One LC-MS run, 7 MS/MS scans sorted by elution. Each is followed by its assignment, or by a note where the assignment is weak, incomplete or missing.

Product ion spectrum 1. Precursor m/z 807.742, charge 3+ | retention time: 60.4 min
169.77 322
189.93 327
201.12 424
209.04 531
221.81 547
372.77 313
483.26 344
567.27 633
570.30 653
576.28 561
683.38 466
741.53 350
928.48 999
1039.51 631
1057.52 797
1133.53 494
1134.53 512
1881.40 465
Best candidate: LM[+15.9949]NLHPDVQSLVESGTISAGHAK picked at isotope +1
Assignment confidence: highly likely, 85%
Also possible: nothing close
Modifications: oxidation on M2
Chemical formula: C103H170N30O35S
Cleavages seen: 6 of 22
From protein: Chromosomal partitioning protein ParB (parB, A0A0K2G720)
Protein positions: 164-186
Taxon: Nitrospira moscoviensis
Precursor neutral mass: 2420.204 Da (M+1 peak)
Labelled peaks:
y5: 483.26
y6: 570.30
y7: 683.38
y10: 928.48
y11: 1057.52
b10(2+): 576.28
y2-NH3: 201.12
y11-H2O: 1039.51
b10-H2O: 1133.53
b10-NH3: 1134.53
b10-H2O(2+): 567.27

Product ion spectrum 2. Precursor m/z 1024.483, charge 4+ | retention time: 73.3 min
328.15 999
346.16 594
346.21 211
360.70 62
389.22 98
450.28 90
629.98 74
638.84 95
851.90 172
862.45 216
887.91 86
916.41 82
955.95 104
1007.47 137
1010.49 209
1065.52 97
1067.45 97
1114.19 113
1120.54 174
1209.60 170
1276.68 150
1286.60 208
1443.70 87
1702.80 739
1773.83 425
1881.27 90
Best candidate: GASNM[+15.9949]FLYDSSAETGKPLTTHQWYDGTQKPWEFKR picked at isotope +2
Assignment confidence: about even, 55%
Also possible: nothing close
Precursor neutral mass: 4093.903 Da (M+2 peak)
Labelled peaks:
y3: 450.28
y6: 862.45
y10: 1276.68
y10(2+): 638.84
y19(2+): 1209.60

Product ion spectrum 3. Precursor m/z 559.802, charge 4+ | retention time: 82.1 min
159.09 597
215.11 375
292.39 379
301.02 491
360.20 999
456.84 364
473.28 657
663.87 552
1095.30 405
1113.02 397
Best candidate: YEDKIFLSDRPVWLIGAGR picked at isotope +1
Assignment confidence: about even, 60%
Also possible: nothing close
Precursor neutral mass: 2235.179 Da (M+1 peak)
Labelled peaks:
y4: 360.20
y5: 473.28
y12(2+): 663.87
y2-NH3: 215.11
Imm-W: 159.09

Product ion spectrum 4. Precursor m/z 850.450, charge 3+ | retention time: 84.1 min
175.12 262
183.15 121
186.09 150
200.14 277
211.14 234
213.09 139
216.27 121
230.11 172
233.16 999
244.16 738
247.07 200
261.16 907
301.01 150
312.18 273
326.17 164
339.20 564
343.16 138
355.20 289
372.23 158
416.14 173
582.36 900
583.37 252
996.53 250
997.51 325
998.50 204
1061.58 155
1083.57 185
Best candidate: LFVTTAKPGFVNLYDNADPLQPK picked at isotope +1
Assignment confidence: about even, 55%
Also possible: nothing close
Precursor neutral mass: 2548.328 Da (M+1 peak)
Labelled peaks:
y2: 244.16
y3: 372.23
y5: 582.36
b2: 261.16
y3-NH3: 355.20
a2: 233.16
int(PL-CO): 183.15
int(NA): 186.09
int(AK): 200.14
int(PL): 211.14
int(DP): 213.09
int(PLQ): 339.20
int(DNAD): 416.14

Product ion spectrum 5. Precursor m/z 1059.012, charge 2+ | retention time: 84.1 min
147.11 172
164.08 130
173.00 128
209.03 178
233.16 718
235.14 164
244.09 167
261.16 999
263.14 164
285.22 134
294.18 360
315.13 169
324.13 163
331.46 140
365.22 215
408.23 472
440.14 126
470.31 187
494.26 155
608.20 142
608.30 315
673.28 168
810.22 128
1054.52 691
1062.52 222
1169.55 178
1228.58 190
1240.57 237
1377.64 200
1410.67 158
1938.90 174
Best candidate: FIFVTMHADPSYVNEAFK picked at isotope +1
Assignment confidence: almost certain, 99%
Also possible: nothing close
Modifications: none
Chemical formula: C100H142N22O27S
Cleavages seen: 11 of 17
From protein: Response regulator, LuxR family (NITMOv2_4038, A0A0K2GIJ7)
Protein positions: 78-95
Taxon: Nitrospira moscoviensis
Precursor neutral mass: 2116.009 Da (M+1 peak)
Labelled peaks:
y1: 147.11
y2: 294.18
y3: 365.22
y4: 494.26
y5: 608.30
y9: 1054.52
y10: 1169.55
y11: 1240.57
y12: 1377.64
b2: 261.16
b3: 408.23
b11-H2O: 1228.58
a2: 233.16
int(YV-CO): 235.14
int(NE): 244.09
int(YV): 263.14
int(NEA): 315.13
int(HAD): 324.13

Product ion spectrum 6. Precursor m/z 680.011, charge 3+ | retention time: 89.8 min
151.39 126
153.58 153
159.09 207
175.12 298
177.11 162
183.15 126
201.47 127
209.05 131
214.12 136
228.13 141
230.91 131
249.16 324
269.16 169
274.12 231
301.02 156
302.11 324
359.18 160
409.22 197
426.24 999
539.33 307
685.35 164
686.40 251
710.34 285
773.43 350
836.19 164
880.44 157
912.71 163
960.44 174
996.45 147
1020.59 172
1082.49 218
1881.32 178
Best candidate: DWYKEPVQFASFIPPGR picked at isotope +1
Assignment confidence: highly likely, 90%
Also possible: nothing close
Modifications: none
Chemical formula: C98H137N23O25
Cleavages seen: 6 of 16
From protein: Uncharacterized protein (NITMOv2_4145, A0A0K2GIT5)
Protein positions: 279-295
Taxon: Nitrospira moscoviensis
Precursor neutral mass: 2037.011 Da (M+1 peak)
Labelled peaks:
y1: 175.12
y4: 426.24
y5: 539.33
y6: 686.40
y7: 773.43
b2: 302.11
y4-NH3: 409.22
a2: 274.12
int(VQ): 228.13
Imm-W: 159.09

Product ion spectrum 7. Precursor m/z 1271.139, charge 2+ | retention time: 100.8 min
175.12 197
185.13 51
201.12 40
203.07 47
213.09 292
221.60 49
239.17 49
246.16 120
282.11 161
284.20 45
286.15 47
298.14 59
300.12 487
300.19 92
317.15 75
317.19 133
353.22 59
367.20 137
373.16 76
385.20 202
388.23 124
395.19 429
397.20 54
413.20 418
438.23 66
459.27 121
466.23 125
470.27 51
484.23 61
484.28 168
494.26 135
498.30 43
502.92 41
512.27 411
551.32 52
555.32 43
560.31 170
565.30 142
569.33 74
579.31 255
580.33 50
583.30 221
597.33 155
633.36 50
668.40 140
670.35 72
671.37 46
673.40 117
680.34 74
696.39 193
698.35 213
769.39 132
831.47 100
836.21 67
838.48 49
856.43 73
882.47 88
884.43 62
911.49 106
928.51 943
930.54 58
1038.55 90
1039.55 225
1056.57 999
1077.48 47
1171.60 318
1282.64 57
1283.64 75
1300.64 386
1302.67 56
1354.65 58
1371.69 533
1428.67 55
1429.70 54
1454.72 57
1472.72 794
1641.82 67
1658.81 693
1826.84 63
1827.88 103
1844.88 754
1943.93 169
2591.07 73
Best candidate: ALPDSLVWWTAEDQPGTLTAAAAR picked at isotope +1
Assignment confidence: almost certain, 99%
Also possible: nothing close
Modifications: none
Chemical formula: C114H174N30O36
Cleavages seen: 19 of 23
From protein: Uncharacterized protein (NITMOv2_4591, A0A0K2GJ39)
Protein positions: 272-295
Taxon: Nitrospira moscoviensis
Precursor neutral mass: 2540.263 Da (M+1 peak)
Labelled peaks:
y1: 175.12
y2: 246.16
y3: 317.19
y4: 388.23
y5: 459.27
y6: 560.31
y7: 673.40
y9: 831.47
y10: 928.51
y11: 1056.57
y12: 1171.60
y13: 1300.64
y14: 1371.69
y15: 1472.72
y16: 1658.81
y17: 1844.88
y18: 1943.93
b2: 185.13
b4: 397.20
b6: 597.33
b7: 696.39
b8: 882.47
y10-NH3: 911.49
y11-H2O: 1038.55
y11-NH3: 1039.55
y13-H2O: 1282.64
y13-NH3: 1283.64
y14-NH3: 1354.65
y15-H2O: 1454.72
y17-NH3: 1827.88
b5-H2O: 466.23
b6-H2O: 579.31
a6: 569.33
a7: 668.40
int(SL): 201.12
int(DS): 203.07
int(PD): 213.09
int(PDS-H2O): 282.11
int(VW): 286.15
int(PDS): 300.12
int(SLV): 300.19
int(WW): 373.16
int(LPDS): 413.20
int(PDSLV): 512.27
int(PDSLVW): 698.35

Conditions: The sample originates from Nitrospira moscoviensis. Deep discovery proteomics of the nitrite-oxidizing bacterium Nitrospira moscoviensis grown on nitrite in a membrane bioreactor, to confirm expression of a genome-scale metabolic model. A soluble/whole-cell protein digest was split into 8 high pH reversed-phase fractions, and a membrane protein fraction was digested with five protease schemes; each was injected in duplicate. Recorded for this sample: run type: fraction series; strain: M-1; genome: NZ_CP011801.1; material: cells; medium: NOB mineral salts medium with nitrite; setting: membrane bioreactor, steady state; extract: soluble protein fraction, high pH reversed-phase fractionated; fraction: high pH fraction 7. Digestion of the proteins employed trypsin. Spectra from Q Exactive.